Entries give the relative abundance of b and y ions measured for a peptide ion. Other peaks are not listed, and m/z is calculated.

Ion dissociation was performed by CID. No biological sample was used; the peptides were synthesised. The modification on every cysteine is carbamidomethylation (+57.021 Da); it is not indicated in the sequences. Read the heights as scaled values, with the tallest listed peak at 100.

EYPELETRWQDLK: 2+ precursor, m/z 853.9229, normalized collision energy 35
260.20	9% y2
375.22	2% y3
423.24	1% y6++
594.82	2% y9++
632.29	1% b5
666.81	1% b10++
689.36	10% y5
707.87	45% y11++
724.33	1% b11++
761.34	2% b6
789.40	14% y12++
845.46	100% y6
946.51	7% y7
1018.48	5% b8
1075.55	4% y8
1188.64	4% y9
1204.56	2% b9
1332.62	5% b10
1414.73	2% y11
1447.65	31% b11
1560.73	5% b12

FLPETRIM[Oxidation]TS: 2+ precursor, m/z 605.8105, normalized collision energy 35
261.16	5% b2
467.22	7% y4
475.73	100% y8++
502.77	1% b8++
553.29	3% b9++
588.30	2% b5
724.37	2% y6
744.40	1% b6
857.49	2% b7
950.46	16% y8
1004.52	2% b8

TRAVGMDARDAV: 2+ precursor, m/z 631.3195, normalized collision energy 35
258.16	2% b2
329.19	1% b3
428.26	2% b4
479.75	5% b9++
485.28	2% b5
531.29	95% y5
537.26	51% b10++
572.78	10% b11++
580.80	3% y11++
616.32	4% b6
646.32	3% y6
731.35	100% b7
777.36	2% y7
802.39	2% b8
834.38	7% y8
933.45	3% y9
1004.48	11% y10

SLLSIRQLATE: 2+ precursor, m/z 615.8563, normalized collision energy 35
201.12	2% b2
249.11	34% y2
320.15	14% y3
401.24	3% b4
433.23	6% y4
456.29	2% b8++
491.81	9% b9++
514.32	4% b5
515.80	12% y9++
542.33	44% b10++
561.29	7% y5
670.42	10% b6
717.39	24% y6
798.48	11% b7
830.47	9% y7
911.57	70% b8
917.51	19% y8
982.60	100% b9
1030.59	5% y9
1083.65	12% b10